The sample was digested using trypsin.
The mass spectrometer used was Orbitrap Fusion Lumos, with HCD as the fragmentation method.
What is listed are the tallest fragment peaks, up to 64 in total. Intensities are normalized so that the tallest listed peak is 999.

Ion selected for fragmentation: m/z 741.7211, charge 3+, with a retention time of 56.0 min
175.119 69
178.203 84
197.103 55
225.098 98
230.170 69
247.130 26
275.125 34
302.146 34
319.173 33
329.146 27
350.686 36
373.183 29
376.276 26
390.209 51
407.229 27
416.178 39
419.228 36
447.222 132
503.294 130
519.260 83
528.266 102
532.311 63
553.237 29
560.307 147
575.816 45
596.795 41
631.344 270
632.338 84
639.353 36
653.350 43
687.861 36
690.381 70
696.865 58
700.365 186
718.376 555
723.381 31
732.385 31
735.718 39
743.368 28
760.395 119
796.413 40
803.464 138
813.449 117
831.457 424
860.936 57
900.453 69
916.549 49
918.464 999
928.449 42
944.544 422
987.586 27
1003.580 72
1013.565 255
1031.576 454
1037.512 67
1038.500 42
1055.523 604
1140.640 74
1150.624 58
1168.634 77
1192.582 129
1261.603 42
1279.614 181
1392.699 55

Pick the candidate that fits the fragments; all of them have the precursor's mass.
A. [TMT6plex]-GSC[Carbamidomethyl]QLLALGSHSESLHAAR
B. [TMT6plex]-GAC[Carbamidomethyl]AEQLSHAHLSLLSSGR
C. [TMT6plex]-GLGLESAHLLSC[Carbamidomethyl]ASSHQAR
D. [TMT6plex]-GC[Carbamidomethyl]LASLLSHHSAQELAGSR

D. The number of matched b and y ions is 1 for A, 2 for B, 1 for C and 25 for D.

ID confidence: 0.99
Ions assigned: y1 175.119, internal SH-CO 197.103, internal SH 225.098, tag ion 230.170, internal HH-CO 247.130, internal HH 275.125, y3-NH3 302.146, y3 319.173, internal AQE 329.146, y4-NH3 373.183, y4 390.209, internal SAQE 416.178, a2 419.228, b2 447.222, y5 503.294, y10-H2O++ 519.260, y10++ 528.266, a3 532.311, b3 560.307, b9-H2O++ 575.816, y11++ 596.795, b4 631.344, y6 632.338, b10++ 653.350, b11-H2O++ 687.861, a5 690.381, b11++ 696.865, b5-H2O 700.365, b5 718.376, b12-H2O++ 723.381, b12++ 732.385, parent-H2O+++ 735.718, y7-NH3 743.368, y7 760.395, b13++ 796.413, a6 803.464, b6-H2O 813.449, b6 831.457, b14++ 860.936, y9-H2O 900.453, a7 916.549, y9 918.464, b7 944.544, a8 1003.580, b8-H2O 1013.565, b8 1031.576, y10-H2O 1037.512, y10-NH3 1038.500, y10 1055.523, a9 1140.640, b9-H2O 1150.624, b9 1168.634, y11 1192.582, y12-H2O 1261.603, y12 1279.614